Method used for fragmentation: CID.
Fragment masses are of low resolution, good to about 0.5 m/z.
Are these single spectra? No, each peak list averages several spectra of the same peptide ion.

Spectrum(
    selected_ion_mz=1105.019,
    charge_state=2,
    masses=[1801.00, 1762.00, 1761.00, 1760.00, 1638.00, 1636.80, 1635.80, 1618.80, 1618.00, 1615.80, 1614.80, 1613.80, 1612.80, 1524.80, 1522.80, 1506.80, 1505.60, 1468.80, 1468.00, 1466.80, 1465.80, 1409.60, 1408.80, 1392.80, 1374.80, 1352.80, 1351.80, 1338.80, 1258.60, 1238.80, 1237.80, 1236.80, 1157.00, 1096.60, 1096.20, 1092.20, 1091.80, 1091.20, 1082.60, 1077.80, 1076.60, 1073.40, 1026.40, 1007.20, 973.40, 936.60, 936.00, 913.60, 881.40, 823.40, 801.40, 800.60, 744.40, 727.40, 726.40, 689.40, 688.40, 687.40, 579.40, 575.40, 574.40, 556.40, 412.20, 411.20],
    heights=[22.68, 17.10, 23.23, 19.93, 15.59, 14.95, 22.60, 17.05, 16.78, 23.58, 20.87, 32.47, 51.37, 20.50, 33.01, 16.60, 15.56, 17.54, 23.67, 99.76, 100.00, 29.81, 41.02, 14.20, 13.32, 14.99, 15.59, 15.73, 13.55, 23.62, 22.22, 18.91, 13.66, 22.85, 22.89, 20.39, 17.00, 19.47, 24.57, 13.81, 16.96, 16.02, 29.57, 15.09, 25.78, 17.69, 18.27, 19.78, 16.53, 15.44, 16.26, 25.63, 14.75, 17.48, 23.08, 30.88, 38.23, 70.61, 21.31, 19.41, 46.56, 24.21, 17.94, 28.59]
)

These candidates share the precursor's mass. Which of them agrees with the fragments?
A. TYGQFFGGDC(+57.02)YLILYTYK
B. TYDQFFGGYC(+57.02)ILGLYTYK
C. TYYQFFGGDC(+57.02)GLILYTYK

Chosen: A (TYGQFFGGDC(+57.02)YLILYTYK).

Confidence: 99%
Assigned peaks: 411.20 -> y3; 556.40 -> y4-H2O; 574.40 -> y4; 575.40 -> y4 iso1; 579.40 -> b5-H2O; 687.40 -> y5; 688.40 -> y5 iso1; 726.40 -> b6-H2O; 744.40 -> b6; 800.60 -> y6; 913.60 -> y7; 973.40 -> b9; 1076.60 -> y8; 1096.20 -> prec-H2O^2; 1236.80 -> y9; 1351.80 -> y10; 1352.80 -> y10 iso1; 1408.80 -> y11; 1465.80 -> y12; 1466.80 -> y12 iso1; 1505.60 -> b13-NH3; 1522.80 -> b13; 1612.80 -> y13; 1613.80 -> y13 iso1; 1635.80 -> b14; 1636.80 -> b14 iso1; 1760.00 -> y14; 1761.00 -> y14 iso1